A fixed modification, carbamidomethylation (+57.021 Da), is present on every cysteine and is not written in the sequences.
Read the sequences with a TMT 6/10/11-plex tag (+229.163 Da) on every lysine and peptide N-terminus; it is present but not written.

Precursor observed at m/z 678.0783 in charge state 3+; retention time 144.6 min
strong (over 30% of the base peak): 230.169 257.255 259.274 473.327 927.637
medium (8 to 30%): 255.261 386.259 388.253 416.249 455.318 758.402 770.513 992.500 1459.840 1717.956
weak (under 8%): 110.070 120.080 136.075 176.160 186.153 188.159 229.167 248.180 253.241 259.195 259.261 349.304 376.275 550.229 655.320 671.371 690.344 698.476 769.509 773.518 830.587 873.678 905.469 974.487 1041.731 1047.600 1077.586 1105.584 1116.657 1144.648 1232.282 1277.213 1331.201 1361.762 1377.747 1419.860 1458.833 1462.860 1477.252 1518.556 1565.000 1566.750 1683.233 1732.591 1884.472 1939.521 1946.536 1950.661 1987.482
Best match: WPTGSFSLPKPK
Conf.: secure, 99%
PTMs: only the fixed ones
Error: +0.2 ppm
Species: Mytilus galloprovincialis
Annotation:
ion	m/z
imm F	120.080
cleaved tag	230.169
y1	376.275
a1	388.253
b1	416.249
y2-18	455.318
y2	473.327
b4	671.371
b5	758.402
y3	830.587
b6	905.469
y4	927.637
b7-18	974.487
b7	992.500
a8	1077.586
b8	1105.584

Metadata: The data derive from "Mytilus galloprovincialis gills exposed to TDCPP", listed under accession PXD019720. Source organism: Mytilus galloprovincialis. Conditions of this sample: run type: fraction series; material: gills; mixed conditions: control, solvent control (acetone) and TDCPP 10 µg/L at 7 and 28 days; extract: high pH reversed-phase peptide fraction; fraction: fraction 8. Digest: trypsin. Note that the instrument was LTQ Orbitrap Elite.